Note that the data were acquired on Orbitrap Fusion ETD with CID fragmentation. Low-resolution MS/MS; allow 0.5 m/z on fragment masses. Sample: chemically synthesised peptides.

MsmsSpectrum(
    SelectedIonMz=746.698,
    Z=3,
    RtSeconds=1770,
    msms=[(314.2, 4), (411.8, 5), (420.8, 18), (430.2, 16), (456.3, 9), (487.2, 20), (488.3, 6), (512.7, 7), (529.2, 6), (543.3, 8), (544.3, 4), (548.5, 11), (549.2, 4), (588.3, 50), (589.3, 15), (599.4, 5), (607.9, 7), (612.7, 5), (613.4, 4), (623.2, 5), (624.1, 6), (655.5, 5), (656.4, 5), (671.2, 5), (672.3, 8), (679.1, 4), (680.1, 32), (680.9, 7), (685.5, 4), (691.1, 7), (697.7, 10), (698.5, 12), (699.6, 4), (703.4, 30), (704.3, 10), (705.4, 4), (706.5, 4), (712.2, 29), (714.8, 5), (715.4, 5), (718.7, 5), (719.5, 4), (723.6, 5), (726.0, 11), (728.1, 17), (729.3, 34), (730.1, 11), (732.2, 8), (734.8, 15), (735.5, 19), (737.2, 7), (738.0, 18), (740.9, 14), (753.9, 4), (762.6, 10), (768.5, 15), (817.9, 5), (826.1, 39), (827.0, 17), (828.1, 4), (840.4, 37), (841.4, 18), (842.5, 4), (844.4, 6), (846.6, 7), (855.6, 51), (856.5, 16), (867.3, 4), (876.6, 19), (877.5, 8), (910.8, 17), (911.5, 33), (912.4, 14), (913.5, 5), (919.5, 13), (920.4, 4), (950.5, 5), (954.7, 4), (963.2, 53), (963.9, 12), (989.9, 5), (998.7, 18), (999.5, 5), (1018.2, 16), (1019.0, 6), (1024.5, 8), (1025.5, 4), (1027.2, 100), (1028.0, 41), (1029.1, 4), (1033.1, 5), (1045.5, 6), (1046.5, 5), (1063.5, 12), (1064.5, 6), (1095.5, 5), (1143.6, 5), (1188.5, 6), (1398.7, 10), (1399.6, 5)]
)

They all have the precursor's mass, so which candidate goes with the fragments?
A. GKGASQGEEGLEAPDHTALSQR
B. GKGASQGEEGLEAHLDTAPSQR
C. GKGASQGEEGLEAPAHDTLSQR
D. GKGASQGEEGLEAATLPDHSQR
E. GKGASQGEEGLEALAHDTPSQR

Choose E, GKGASQGEEGLEALAHDTPSQR.

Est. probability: 99%
Peak assignments: 314.2 (b4), 420.8 (y7 2+), 456.3 (y8 2+), 487.2 (y4), 488.3 (y4 13C), 548.5 (y10 2+), 588.3 (y5), 589.3 (y5 13C), 697.7 (y13 2+), 703.4 (y6), 704.3 (y6 13C), 715.4 (b8), 740.9 (precursor-H2O 3+), 762.6 (y14 2+), 768.5 (b16 2+), 826.1 (b17 2+), 840.4 (y7), 841.4 (y7 13C), 844.4 (b9), 855.6 (y16 2+), 876.6 (b18 2+), 911.5 (y8), 912.4 (y8 13C), 919.5 (y17 2+), 963.2 (y18 2+), 998.7 (y19 2+), 1018.2 (y20-H2O 2+), 1024.5 (y9), 1025.5 (y9 13C), 1027.2 (y20 2+), 1095.5 (y10), 1143.6 (b12), 1398.7 (b15), 1399.6 (b15 13C)